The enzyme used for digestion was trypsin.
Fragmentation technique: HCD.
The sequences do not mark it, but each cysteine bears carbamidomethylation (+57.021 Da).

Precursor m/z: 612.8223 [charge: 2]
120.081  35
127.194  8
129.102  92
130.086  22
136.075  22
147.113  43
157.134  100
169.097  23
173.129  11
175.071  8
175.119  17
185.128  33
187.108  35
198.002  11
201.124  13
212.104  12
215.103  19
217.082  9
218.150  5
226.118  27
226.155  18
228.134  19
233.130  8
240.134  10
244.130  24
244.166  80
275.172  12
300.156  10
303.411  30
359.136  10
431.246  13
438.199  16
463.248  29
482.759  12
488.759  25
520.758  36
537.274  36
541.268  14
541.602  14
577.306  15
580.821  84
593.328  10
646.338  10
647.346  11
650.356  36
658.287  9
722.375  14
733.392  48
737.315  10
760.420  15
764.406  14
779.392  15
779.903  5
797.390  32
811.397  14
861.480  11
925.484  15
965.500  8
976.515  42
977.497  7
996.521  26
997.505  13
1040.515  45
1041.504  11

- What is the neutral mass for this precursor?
  The expression (m/z − 1.00728) × 2 evaluates to 1223.630 Da.

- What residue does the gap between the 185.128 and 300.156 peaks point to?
  The two peaks differ by 115.028; this matches aspartate (D), residue mass 115.027.

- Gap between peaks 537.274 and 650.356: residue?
  Peak-to-peak difference 113.082; matches leucine or isoleucine (L/I), residue mass 113.084.

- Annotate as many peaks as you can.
  147.113	y1 +K
438.199	y4 +M(ox)GS
537.274	y5 +V
650.356	y6 +I
797.390	y7 +M(ox)
925.484	y8 +K
463.248	y8++
1040.515	y9 +D
520.758	y9++
577.306	y10++ +I
185.128	b2 +AI
300.156	b3 +D
129.102	y1-H2O
130.086	y1-NH3
733.392	y7-CH4SO
779.392	y7-H2O
431.246	y8-CH4SO++
976.515	y9-CH4SO
488.759	y9-CH4SO++
157.134	a2
580.821	precursor-CH4SO++

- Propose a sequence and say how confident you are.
  AIDKM(ox)IVM(ox)GSK - 99%

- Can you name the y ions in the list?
  y1, y4, y5, y6, y7, y8, y9 and y10.

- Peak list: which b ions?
  b2 and b3.